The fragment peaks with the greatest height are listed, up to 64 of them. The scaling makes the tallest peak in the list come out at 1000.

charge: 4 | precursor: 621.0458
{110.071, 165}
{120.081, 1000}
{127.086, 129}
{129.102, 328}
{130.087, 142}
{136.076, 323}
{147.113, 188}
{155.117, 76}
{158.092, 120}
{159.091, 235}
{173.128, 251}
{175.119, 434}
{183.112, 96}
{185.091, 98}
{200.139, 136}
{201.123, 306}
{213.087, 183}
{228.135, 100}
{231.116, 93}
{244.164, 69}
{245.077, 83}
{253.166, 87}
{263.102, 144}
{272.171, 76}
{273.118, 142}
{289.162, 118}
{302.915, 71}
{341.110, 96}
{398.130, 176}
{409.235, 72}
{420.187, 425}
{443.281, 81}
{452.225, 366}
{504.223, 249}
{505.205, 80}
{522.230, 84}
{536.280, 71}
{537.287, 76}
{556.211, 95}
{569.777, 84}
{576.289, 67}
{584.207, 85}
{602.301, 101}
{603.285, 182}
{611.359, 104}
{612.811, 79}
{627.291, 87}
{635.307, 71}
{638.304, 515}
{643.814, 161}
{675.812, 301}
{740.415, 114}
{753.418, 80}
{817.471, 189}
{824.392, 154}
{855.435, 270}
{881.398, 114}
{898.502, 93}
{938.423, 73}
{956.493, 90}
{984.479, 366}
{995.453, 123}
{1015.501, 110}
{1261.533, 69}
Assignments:
- imm H, 110.071
- imm F, 120.081
- y1-H2O, 129.102
- y1-NH3, 130.087
- y1, 147.113
- y2-H2O, 200.139
- y2-NH3, 201.123
- b3, 443.281
- y9-H2O++, 504.223
- y10++, 569.777
- b5, 611.359
- y11++, 627.291
- y12-CH4SO++, 643.814
- y12++, 675.812
- b6, 740.415
- b7, 855.435
- y8, 938.423
- b8, 984.479
Candidate: [Delta:H(2)C(2)]-LRFPAEDEFPDLSAHNNHM[Oxidation]AK
Conf.: 0.40
Runners-up: nothing close
Precursor neutral mass: 2480.154 Da

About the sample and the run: The sample was sourced from Homo sapiens. Experimental condition: extract: 3-10 kDa ultrafiltration fraction. Enzyme used for proteolysis: trypsin. Spectra from Orbitrap Fusion Lumos, fragmentation method HCD.